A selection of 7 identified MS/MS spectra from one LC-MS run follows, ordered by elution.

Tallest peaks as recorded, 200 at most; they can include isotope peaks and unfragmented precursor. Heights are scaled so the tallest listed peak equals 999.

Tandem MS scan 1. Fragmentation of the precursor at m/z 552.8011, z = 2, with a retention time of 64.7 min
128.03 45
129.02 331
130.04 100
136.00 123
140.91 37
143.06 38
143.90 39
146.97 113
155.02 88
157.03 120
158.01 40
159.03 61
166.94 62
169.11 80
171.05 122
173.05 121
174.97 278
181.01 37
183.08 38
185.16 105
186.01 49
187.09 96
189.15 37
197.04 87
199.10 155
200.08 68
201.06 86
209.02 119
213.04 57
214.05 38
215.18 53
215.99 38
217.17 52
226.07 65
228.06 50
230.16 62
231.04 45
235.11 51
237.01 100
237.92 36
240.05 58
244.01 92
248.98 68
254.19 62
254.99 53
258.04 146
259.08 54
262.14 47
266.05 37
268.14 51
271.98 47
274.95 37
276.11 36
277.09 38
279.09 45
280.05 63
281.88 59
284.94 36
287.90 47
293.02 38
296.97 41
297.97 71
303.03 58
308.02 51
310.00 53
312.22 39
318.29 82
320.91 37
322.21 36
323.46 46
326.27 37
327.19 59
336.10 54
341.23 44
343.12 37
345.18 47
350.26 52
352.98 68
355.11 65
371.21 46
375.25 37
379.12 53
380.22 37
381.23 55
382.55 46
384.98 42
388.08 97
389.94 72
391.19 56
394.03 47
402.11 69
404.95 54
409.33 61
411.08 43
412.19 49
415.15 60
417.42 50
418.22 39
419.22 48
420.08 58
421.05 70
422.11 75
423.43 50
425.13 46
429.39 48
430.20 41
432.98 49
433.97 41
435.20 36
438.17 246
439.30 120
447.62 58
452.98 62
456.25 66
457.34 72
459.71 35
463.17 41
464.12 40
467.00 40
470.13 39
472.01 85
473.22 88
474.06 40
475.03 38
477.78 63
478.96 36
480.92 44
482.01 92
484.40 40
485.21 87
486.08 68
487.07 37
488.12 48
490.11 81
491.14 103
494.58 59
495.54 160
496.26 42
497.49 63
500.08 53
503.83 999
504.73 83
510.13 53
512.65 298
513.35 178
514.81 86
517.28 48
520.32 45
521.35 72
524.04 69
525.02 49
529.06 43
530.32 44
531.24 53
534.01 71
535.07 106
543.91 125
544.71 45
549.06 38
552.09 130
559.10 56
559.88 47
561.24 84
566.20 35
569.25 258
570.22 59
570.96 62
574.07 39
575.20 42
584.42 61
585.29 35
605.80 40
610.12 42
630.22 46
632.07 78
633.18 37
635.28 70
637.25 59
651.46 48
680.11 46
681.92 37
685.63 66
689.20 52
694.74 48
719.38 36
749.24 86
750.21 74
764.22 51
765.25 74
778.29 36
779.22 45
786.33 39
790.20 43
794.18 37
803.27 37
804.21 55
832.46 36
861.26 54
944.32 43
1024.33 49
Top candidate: M[Oxidation]SRLGALGGAR
Match confidence: 0.98
Alternative assignments: n/a
Modifications: oxidation on M1 | Intensity explained: 12% | Order taken from the database: M1-L4, G5-A6, L7-A10
Peaks accounted for:
174.97	y1
237.01	y5^2+
473.22	y5
503.83	b4
504.73	b4 M+1
632.07	b6
633.18	b6 M+1

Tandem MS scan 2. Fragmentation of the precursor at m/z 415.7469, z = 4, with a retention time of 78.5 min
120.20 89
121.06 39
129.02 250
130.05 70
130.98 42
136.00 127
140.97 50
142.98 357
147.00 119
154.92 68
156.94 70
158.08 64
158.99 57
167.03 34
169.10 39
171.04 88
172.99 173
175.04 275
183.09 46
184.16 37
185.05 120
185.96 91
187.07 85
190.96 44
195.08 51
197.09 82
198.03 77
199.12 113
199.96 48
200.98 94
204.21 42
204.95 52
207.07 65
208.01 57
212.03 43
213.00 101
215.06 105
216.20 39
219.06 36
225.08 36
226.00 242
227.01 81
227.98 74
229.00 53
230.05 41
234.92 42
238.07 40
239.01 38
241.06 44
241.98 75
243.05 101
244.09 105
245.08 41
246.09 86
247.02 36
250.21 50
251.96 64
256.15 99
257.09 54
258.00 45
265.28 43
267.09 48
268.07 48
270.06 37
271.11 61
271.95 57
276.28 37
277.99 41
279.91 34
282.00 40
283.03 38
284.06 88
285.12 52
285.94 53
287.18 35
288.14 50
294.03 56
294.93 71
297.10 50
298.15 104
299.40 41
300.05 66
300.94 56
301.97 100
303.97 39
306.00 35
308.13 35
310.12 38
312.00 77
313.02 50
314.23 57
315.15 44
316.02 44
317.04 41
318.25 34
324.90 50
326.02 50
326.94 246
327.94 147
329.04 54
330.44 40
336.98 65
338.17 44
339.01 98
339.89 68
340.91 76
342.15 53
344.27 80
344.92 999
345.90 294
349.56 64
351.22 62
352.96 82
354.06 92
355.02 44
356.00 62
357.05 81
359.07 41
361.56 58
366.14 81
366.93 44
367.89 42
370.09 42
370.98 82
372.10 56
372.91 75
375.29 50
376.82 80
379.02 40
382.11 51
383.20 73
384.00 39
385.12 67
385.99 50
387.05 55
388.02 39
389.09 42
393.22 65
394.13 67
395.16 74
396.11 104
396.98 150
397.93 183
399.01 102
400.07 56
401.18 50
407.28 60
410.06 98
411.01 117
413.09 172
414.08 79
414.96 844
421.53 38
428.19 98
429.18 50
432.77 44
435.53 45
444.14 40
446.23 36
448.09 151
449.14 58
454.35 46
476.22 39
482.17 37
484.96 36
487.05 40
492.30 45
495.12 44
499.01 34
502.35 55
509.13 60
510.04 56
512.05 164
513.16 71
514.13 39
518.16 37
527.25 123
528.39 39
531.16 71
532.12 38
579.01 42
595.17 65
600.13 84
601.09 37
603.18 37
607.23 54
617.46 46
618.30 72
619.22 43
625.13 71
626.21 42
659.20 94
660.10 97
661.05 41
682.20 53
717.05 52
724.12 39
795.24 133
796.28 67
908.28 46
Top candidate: KNQGVPQIAVLVTHR
Match confidence: 0.99
Alternative assignments: n/a
Modifications: none | Intensity explained: 12% | Order taken from the database: K1-N2, P6-Q7, A9-L11, T13-H14
Peaks accounted for:
175.04	y1
226.00	b2-NH3
243.05	b2
354.06	b3-NH3
370.98	b3
376.82	b7^2+
396.11	y3-NH3
410.06	b4-H2O
413.09	y3
428.19	b4
512.05	y4
513.16	y4 M+1
527.25	b5
528.39	b5 M+1
795.24	y7
796.28	y7 M+1

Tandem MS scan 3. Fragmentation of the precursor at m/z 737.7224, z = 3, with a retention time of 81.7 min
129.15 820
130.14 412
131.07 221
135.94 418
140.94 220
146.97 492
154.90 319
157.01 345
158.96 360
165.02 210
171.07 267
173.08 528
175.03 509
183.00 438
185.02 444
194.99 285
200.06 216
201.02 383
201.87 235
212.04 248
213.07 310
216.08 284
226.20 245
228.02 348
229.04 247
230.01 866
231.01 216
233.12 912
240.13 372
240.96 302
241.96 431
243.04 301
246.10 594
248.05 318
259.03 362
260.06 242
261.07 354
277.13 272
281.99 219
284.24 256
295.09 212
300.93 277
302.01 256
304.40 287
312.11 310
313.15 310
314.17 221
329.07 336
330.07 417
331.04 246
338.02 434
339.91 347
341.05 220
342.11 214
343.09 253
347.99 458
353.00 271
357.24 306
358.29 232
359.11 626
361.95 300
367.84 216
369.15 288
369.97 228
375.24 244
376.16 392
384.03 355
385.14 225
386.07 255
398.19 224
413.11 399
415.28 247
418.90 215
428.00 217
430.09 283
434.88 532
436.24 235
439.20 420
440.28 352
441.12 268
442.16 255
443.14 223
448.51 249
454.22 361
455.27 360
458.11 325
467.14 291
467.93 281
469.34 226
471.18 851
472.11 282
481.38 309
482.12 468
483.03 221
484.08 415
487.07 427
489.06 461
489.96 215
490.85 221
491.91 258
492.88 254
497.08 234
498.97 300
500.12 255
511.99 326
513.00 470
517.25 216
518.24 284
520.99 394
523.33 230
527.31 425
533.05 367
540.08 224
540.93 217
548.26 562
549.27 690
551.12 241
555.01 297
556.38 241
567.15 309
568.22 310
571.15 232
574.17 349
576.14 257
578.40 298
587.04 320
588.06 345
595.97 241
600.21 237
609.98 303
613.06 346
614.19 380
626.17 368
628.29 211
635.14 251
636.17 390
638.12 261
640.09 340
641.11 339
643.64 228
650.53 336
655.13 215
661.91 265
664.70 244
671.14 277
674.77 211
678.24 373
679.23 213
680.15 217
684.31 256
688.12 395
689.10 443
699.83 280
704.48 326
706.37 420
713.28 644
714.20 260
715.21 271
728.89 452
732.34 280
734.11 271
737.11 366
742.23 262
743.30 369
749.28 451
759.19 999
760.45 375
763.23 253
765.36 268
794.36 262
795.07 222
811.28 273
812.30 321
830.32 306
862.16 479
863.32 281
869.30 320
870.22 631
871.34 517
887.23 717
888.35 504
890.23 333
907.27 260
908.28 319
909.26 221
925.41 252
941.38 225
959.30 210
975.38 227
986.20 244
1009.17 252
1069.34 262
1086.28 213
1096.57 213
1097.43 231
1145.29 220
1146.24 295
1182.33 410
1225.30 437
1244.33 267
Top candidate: EELDELTGEVAGGGTPLLIAAR
Match confidence: 0.90
Alternative assignments: n/a
Modifications: none | Intensity explained: 6% | Order taken from the database: L3-D4, E5-T7, E9-V10, A11-L18, I19-A20
Peaks accounted for:
175.03	y1
246.10	y2
259.03	b2
430.09	y4
487.07	b4
830.32	b7
887.23	b8
888.35	b8 M+1
1096.57	y12
1097.43	b10-H2O

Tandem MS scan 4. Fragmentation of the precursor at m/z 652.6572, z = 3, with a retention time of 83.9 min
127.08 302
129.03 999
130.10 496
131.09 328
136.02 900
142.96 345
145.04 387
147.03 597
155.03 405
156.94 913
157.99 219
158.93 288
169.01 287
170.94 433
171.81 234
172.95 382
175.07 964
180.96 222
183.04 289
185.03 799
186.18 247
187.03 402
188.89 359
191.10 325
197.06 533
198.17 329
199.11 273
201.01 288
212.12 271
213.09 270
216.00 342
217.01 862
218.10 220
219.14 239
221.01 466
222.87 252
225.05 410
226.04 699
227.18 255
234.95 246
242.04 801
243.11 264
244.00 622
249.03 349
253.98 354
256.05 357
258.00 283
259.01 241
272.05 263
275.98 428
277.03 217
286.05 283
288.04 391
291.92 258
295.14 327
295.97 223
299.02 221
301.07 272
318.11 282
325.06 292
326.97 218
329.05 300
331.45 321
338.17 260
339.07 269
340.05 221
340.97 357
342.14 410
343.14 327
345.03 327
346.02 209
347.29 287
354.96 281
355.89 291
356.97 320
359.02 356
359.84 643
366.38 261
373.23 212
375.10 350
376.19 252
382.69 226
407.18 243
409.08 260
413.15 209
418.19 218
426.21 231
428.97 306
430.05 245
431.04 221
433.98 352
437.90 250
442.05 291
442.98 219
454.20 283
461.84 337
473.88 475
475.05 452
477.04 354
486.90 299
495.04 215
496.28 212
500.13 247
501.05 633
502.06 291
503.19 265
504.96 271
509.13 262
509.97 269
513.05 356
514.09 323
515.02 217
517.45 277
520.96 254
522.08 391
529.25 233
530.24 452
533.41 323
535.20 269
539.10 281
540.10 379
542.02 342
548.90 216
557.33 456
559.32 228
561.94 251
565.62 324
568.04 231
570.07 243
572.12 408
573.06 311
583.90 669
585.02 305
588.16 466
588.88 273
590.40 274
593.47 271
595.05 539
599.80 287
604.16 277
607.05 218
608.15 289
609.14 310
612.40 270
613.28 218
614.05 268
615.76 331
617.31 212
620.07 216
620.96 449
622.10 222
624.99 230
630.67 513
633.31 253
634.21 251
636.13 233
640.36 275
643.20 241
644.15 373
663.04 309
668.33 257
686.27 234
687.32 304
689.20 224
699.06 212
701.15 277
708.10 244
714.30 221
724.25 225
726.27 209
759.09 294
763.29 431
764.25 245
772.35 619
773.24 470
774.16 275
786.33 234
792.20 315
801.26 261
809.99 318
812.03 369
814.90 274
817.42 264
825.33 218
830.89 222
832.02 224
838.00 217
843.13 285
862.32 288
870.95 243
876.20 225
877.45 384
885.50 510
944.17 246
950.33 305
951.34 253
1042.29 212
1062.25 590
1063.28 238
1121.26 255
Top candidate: TDEPVPGASSATAALSPQEK
Match confidence: 0.99
Alternative assignments: n/a
Modifications: none | Intensity explained: 8% | Order taken from the database: T1-D2, E3-G7, A8-T12, A14-L15, S16-Q18
Peaks accounted for:
129.03	y1-H2O
147.03	y1
217.01	b2
275.98	y2
318.11	a3
557.33	b12^2+
588.16	y5
630.67	y13^2+
772.35	y7
825.33	y8-H2O

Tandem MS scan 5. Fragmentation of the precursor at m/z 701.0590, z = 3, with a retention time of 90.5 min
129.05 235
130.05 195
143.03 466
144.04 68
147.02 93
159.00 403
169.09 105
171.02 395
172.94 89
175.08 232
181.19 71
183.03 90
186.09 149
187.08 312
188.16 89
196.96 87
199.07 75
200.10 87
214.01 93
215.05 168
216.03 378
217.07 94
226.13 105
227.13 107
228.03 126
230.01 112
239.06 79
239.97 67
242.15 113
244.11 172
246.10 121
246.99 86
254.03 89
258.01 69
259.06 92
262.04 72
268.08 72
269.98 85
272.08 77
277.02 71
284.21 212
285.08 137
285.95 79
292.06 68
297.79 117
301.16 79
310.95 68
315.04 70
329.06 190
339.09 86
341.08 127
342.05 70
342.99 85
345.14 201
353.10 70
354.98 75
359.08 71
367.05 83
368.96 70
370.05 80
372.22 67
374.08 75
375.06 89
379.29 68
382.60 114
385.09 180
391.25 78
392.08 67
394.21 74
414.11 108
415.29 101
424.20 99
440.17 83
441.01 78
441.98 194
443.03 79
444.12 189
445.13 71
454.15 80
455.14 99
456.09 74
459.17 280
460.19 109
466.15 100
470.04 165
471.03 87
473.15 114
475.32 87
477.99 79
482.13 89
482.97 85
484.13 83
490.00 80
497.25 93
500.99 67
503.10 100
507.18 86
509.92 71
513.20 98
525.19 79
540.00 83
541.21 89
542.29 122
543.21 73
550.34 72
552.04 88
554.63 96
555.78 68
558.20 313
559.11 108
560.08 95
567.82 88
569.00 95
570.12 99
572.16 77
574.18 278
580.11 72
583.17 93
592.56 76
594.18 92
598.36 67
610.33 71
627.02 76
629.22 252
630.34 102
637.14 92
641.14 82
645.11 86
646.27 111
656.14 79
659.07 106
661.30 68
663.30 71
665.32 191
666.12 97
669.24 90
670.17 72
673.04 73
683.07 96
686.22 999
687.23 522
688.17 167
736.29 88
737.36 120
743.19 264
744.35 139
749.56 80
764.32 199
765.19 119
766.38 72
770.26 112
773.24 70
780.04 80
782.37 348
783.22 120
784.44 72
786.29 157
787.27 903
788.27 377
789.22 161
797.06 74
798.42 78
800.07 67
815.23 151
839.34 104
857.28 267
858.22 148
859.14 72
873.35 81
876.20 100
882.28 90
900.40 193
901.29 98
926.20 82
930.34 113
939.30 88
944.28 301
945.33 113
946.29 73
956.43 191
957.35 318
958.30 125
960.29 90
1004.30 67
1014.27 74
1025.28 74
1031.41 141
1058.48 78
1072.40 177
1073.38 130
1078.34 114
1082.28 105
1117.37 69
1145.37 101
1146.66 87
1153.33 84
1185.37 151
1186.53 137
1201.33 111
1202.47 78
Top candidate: AVLTGTKDAVSTGLTGAVNVAR
Match confidence: 0.99
Alternative assignments: n/a
Modifications: none | Intensity explained: 31% | Order taken from the database: A1-V2, L3-T4, G5-T6, K7-D8
Peaks accounted for:
143.03	a2
171.02	b2
175.08	y1
228.03	y2-H2O
246.10	y2
345.14	y3
367.05	b4-H2O
385.09	b4
459.17	y4
460.19	y4 M+1
525.19	b6-H2O
541.21	y5-NH3
558.20	y5
559.11	y5 M+1
629.22	y6
630.34	y6 M+1
669.24	y7-NH3
686.22	y7
687.23	y7 M+1
770.26	y8-NH3
780.04	y16^2+
786.29	b8
787.27	y8
788.27	y8 M+1
839.34	b9-H2O
857.28	b9
858.22	b9 M+1
900.40	y9
901.29	y9 M+1
956.43	b10
957.35	y10
958.30	y10 M+1
1058.48	y11

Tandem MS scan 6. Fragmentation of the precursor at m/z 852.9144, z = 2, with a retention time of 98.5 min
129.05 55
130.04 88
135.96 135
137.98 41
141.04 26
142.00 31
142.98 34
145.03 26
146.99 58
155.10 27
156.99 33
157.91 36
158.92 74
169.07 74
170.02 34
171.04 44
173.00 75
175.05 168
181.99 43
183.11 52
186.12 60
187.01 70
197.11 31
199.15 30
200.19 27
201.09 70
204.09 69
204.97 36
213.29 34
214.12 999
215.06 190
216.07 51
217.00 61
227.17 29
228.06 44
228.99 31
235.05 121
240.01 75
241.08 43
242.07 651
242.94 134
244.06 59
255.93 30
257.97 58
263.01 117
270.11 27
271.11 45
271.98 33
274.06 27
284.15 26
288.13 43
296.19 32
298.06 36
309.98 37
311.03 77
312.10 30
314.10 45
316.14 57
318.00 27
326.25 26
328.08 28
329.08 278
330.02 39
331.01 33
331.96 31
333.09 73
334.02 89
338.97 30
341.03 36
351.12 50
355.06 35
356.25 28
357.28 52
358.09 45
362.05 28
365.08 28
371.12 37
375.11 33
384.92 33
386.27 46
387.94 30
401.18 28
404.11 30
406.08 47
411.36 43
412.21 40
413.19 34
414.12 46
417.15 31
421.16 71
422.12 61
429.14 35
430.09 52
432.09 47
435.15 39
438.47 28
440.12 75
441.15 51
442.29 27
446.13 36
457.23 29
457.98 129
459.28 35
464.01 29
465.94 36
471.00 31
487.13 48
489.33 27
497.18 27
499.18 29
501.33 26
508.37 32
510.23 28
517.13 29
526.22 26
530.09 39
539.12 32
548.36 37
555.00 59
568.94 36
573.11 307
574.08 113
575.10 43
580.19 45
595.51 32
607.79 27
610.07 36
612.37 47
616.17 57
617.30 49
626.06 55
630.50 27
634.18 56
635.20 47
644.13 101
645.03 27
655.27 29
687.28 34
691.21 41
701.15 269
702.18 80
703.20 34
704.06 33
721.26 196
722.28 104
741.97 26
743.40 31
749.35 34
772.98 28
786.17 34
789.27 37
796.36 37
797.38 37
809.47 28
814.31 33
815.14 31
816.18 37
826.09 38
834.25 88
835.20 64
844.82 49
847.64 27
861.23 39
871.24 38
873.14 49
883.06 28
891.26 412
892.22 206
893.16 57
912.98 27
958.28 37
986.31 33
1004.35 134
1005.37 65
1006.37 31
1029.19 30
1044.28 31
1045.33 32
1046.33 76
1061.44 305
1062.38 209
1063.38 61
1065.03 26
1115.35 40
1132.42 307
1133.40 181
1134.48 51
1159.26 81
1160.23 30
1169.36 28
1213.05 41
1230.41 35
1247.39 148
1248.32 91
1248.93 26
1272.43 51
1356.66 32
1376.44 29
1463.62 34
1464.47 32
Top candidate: QISEDSERTGGSPSVR
Match confidence: 0.90
Alternative assignments: n/a
Modifications: none | Intensity explained: 27% | Order taken from the database: Q1-I2, E4-D5, S6-E7, R8-T9, G10-S14
Peaks accounted for:
175.05	y1
214.12	a2
242.07	b2
274.06	y2
311.03	b3-H2O
329.08	b3
457.98	b4 or y4
573.11	b5
574.08	b5 M+1
789.27	b7
1046.33	b9
1132.42	y11
1133.40	y11 M+1
1247.39	y12 or b12
1463.62	y14
1464.47	y14 M+1

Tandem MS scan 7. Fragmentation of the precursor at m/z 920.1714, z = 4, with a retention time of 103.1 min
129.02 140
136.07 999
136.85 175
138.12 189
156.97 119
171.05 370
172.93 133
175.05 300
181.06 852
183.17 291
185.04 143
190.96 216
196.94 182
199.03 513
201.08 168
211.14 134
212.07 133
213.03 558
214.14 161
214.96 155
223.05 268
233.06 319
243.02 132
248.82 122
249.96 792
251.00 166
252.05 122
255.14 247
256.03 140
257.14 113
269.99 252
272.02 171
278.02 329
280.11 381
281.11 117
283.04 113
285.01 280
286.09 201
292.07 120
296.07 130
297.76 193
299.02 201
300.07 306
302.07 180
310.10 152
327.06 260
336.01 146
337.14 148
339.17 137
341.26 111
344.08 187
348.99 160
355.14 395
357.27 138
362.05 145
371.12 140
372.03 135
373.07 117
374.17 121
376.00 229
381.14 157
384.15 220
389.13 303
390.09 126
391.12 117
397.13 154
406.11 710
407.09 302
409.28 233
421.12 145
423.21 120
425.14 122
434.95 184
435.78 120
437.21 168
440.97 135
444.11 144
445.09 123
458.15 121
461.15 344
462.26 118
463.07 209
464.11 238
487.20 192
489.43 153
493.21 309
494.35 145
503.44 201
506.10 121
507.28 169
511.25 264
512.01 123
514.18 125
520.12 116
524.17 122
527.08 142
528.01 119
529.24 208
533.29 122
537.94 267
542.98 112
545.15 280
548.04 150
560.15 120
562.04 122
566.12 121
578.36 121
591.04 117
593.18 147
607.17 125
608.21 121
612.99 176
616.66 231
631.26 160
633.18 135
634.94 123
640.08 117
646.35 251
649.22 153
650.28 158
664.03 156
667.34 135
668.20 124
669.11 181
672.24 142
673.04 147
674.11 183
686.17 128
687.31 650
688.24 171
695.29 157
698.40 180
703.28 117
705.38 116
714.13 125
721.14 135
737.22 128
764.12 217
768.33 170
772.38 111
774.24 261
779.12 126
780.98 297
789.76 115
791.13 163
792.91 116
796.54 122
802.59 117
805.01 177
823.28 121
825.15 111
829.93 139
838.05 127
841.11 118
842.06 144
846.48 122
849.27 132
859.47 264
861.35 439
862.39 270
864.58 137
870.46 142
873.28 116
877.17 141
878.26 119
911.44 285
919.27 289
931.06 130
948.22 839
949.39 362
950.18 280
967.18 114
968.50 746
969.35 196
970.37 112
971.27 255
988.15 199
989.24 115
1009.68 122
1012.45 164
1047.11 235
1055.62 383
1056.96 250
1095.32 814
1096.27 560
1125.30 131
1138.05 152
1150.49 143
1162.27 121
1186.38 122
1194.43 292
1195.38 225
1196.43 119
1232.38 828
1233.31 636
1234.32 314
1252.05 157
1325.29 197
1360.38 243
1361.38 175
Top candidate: NYQSSSPLPTVGSSYSSPDYSLQHFSSSPESQAR
Match confidence: 0.99
Alternative assignments: n/a
Modifications: none | Intensity explained: 27% | Order taken from the database: N1-Y2, S5-P7, P9-Y15, P18-Q23, P29-E30, Q32-A33
Peaks accounted for:
136.07	immonium Y
175.05	y1
249.96	a2
278.02	b2
374.17	y3
406.11	b3
461.15	y4
462.26	y4 M+1
493.21	b4
687.31	y6
688.24	y6 M+1
764.12	b7
774.24	y7
861.35	y8
862.39	y8 M+1
877.17	b8
948.22	y9
949.39	y9 M+1
968.50	y17^2+
1055.62	y19^2+
1095.32	y10
1096.27	y10 M+1
1232.38	y11
1233.31	y11 M+1

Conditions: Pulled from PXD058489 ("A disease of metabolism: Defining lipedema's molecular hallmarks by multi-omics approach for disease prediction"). The sample under study is from Homo sapiens. Recorded for this sample: run type: fraction series; material: subcutaneous adipose tissue; fraction: gel slice 1. Digestion of the proteins employed trypsin. The instrument used was Orbitrap Fusion Lumos. The fragment scans are low resolution (about ±0.5 m/z).